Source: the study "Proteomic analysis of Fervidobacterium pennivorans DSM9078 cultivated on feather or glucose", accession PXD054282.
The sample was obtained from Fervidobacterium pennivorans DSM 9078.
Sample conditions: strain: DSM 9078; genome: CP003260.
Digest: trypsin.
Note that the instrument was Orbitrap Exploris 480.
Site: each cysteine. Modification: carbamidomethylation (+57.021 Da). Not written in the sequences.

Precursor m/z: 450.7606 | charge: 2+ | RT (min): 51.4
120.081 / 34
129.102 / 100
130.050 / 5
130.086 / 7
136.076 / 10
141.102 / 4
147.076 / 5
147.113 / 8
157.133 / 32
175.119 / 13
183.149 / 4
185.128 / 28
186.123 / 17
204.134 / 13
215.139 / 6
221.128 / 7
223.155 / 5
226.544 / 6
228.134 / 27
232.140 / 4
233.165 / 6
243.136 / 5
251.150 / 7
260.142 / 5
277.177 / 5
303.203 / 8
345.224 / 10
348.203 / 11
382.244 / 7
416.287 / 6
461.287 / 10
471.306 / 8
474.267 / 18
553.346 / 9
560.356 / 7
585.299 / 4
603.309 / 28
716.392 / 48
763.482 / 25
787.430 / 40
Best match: ALLEEGLR 0.98
Molecular formula: C39H69N11O13 | Error: -1.1 ppm | Cleavages seen: 5 of 7 | Species: Fervidobacterium pennivorans | Precursor neutral mass: 899.507 Da | Residues the ladder does not order: A1-L2, G6-L7
Marked peaks:
120.081 / 34 <?>
129.102 / 100 <?>
130.050 / 5 <?>
130.086 / 7 <?>
136.076 / 10 <?>
141.102 / 4 <?>
147.076 / 5 <?>
147.113 / 8 <?>
157.133 / 32 <a2+>
175.119 / 13 <y1+>
183.149 / 4 <?>
185.128 / 28 <b2+>
186.123 / 17 <?>
204.134 / 13 <?>
215.139 / 6 <?>
221.128 / 7 <?>
223.155 / 5 <?>
226.544 / 6 <?>
228.134 / 27 <?>
232.140 / 4 <?>
233.165 / 6 <?>
243.136 / 5 <?>
251.150 / 7 <?>
260.142 / 5 <?>
277.177 / 5 <?>
303.203 / 8 <?>
345.224 / 10 <y3+>
348.203 / 11 <?>
382.244 / 7 <?>
416.287 / 6 <?>
461.287 / 10 <?>
471.306 / 8 <?>
474.267 / 18 <y4+>
553.346 / 9 <?>
560.356 / 7 <?>
585.299 / 4 <y5-H2O+>
603.309 / 28 <y5+>
716.392 / 48 <y6+>
763.482 / 25 <?>
787.430 / 40 <?>
Apparently also in the isolation window: MKINVPLHIVGK, charge 3, m/z 450.28; its peaks: y1+ 147.113, y2+ 204.134, b2+ 260.142, y3+ 303.203, y4+ 416.287, y5+ 553.346, y7+ 763.482